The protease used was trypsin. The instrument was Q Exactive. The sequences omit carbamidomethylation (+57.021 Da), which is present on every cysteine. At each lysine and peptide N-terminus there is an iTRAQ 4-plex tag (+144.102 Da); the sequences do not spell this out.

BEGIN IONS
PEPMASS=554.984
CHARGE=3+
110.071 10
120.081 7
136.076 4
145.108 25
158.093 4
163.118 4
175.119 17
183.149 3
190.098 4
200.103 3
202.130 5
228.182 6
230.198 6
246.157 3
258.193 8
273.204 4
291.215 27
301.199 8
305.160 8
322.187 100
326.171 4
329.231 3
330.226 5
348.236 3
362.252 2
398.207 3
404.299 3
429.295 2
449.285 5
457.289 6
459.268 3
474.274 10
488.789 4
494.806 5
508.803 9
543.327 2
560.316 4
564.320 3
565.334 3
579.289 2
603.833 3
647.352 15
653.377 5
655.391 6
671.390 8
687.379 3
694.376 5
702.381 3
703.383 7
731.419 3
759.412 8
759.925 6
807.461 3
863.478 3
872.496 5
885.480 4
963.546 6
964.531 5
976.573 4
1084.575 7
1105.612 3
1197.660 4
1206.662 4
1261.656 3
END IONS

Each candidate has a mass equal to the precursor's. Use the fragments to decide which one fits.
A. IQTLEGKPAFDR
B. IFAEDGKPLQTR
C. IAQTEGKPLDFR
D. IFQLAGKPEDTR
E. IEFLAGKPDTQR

Candidate C, IAQTEGKPLDFR. Count of matched b and y ions: 3 for A, 3 for B, 15 for C, 3 for D and 4 for E.

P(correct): 99%
Annotation: F immonium 120.08, cleaved tag 145.11, y1-NH3 158.09, y1 175.12, int AQ 200.10, a1 230.20, b1 258.19, y2-NH3 305.16, y2 322.19, int PLD 326.17, b2 329.23, int GK 330.23, a3 429.30, b3 457.29, int EGK 459.27, y7²⁺ 488.79, b7²⁺ 508.80, int TEGK 560.32, y9²⁺ 603.83, y5 647.35, b10²⁺ 671.39, b5 687.38, y11-H2O²⁺ 694.38, y11²⁺ 703.38, y7 976.57, y8 1105.61, y9 1206.66